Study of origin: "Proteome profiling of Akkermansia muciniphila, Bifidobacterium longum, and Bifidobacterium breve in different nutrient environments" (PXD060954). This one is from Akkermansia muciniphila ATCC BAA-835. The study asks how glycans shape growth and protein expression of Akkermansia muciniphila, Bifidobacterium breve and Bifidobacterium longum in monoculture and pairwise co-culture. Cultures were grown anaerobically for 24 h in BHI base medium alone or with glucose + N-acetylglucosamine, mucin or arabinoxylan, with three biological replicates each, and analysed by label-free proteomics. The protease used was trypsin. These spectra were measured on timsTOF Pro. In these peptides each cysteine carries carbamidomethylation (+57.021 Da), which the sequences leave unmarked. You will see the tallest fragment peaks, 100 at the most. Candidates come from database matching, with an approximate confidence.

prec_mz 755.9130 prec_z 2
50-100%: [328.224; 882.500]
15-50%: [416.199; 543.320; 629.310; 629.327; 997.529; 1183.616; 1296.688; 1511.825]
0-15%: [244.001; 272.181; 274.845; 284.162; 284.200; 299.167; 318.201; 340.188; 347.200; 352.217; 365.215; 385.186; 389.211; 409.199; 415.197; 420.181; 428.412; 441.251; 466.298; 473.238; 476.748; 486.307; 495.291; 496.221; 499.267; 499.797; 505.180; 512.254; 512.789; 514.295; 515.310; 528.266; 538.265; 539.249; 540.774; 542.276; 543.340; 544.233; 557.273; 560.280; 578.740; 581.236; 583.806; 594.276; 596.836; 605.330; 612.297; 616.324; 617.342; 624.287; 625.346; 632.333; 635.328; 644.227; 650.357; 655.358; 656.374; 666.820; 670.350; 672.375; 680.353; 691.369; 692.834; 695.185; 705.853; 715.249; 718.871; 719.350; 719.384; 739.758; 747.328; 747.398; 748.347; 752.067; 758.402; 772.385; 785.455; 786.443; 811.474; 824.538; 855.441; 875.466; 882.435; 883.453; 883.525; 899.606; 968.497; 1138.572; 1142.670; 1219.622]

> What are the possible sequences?
1) TLLWDPLEPVATR: very high

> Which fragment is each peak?
b(3) 328.224, int(PLE) 340.188, y(3) 347.200, int(LWD) 415.197, a(4) 486.307, y(9)(2+) 499.267, b(4) 514.295, y(5) 543.320, y(10)-17(2+) 583.806, b(5) 629.327, y(6) 672.375, prec-17(2+) 747.398, y(7) 785.455, y(8) 882.500, b(8) 968.497, y(9) 997.529, y(10) 1183.616, y(11) 1296.688

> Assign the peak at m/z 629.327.
m/z 629.327 is labelled b(5), which refers to the first 5 residues (TLLWD), charge 1+.

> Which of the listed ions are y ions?
y3, y5, y6, y7, y8, y9, y10 and y11.

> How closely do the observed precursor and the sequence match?
The error is -5.1 ppm relative to the theoretical m/z of 755.9168.